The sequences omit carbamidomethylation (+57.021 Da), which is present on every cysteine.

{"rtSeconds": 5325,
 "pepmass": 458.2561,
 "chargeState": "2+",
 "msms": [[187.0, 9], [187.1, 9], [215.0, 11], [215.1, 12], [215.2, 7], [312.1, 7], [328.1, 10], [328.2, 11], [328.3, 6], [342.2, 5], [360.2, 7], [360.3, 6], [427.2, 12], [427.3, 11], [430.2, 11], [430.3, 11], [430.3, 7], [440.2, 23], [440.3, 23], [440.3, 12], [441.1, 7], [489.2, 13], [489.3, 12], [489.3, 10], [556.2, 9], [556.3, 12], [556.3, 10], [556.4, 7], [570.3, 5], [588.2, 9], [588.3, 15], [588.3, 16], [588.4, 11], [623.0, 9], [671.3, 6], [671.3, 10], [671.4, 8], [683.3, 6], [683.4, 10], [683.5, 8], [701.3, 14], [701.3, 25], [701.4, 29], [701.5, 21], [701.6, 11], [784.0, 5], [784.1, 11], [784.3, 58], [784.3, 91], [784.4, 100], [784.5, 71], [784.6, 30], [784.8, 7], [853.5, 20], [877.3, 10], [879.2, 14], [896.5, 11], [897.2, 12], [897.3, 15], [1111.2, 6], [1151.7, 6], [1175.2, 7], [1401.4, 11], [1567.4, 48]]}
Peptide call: DVIVEDLI
Chance of being right: 99%
Modifications: none
Molecular formula: C41H70N8O15
Bond coverage: 6 of 7
Residues whose order the peaks leave open: D1-V2
Annotated peaks:
187.0  a2
215.1  b2
328.2  b3
342.2  y3-18
360.2  y3
427.2  b4
489.2  y4
556.3  b5
570.3  y5-18
588.3  y5
671.3  b6
683.4  y6-18
701.4  y6
784.4  b7

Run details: The study's record names Mycoplasmoides genitalium G37 and Mycoplasma mycoides subsp. capri str. GM12. Peptides were generated by digestion with trypsin. Measurements were performed with LTQ Orbitrap Velos Pro as the instrument. Expect fragment mass errors of up to 0.5 m/z.